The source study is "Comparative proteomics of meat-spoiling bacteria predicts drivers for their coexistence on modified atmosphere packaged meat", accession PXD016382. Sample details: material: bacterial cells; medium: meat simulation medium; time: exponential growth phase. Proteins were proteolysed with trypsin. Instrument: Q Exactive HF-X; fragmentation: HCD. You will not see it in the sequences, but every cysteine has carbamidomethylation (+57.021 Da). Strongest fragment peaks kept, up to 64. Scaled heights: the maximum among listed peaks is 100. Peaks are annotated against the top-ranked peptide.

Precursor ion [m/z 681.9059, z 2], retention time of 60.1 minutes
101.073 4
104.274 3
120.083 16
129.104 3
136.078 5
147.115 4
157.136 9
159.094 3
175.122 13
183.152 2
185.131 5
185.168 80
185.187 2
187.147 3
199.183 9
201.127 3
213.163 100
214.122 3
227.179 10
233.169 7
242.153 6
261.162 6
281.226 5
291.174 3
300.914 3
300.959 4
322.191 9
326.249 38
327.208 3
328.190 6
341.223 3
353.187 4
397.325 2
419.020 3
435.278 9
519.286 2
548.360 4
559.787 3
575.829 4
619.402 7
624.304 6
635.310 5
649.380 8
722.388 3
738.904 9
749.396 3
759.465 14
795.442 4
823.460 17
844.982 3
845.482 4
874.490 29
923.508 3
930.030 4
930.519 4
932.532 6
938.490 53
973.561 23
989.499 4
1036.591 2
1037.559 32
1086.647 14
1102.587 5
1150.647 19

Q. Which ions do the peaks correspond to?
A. 120.083 Imm-F, 157.136 internal AL-CO, 175.122 y(1), 185.131 internal AL, 185.168 a(2), 199.183 internal LL-CO, 213.163 b(2), 227.179 internal LL, 233.169 internal LF-CO, 261.162 internal LF, 322.191 y(2), 326.249 b(3), 328.190 internal LVD, 435.278 y(3), 519.286 y(9)^2+, 548.360 y(4), 575.829 y(10)^2+, 619.402 y(5), 759.465 y(7)-CH4SO, 823.460 y(7), 874.490 y(8)-CH4SO, 938.490 y(8), 973.561 y(9)-CH4SO, 1037.559 y(9), 1086.647 y(10)-CH4SO, 1150.647 y(10)

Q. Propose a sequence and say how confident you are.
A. VLLVDGM[Oxidation]ALLFR (almost certain, 99%)

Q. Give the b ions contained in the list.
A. b2 and b3.

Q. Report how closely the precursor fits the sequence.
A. m/z (calc) = 681.8943; error = +17.0 ppm.

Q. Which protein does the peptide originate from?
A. 5'-3' exonuclease (exnP, A0A2X0QF87, Brochothrix thermosphacta), residues 6 to 17.